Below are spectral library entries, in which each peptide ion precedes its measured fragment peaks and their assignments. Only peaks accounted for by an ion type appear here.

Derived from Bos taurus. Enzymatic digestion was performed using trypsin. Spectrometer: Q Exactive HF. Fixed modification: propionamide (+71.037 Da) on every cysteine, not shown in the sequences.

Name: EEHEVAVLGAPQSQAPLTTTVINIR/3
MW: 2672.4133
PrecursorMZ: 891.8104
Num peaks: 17
211.14 10 internal-PL
226.12 32 internal-PQ
313.15 13 internal-PQS
441.21 13 internal-PQSQ
515.33 9 y4
525.19 14 b4
624.26 12 b5
695.30 14 b6
794.36 24 b7
819.95 11 y15^2+
907.45 17 b8
917.53 22 y8
964.47 14 b9
1035.50 31 b10
1127.68 100 y10
1198.70 19 y11
1413.81 12 y13
Estimated confidence: 0.99

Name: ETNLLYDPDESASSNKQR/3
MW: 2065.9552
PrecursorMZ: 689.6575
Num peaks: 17
175.12 14 y1
213.09 14 b2-H2O
327.13 34 b3-H2O
345.14 15 b3
440.22 19 b4-H2O
458.22 11 b4
503.75 10 y9^2+
600.78 8 y11-H2O^2+
609.79 100 y11^2+
667.31 18 y12^2+
719.38 12 y6
748.84 28 y13^2+
790.42 8 y7
805.38 23 y14^2+
877.44 8 y8
1006.49 8 y9
1218.58 22 y11
Estimated confidence: 0.99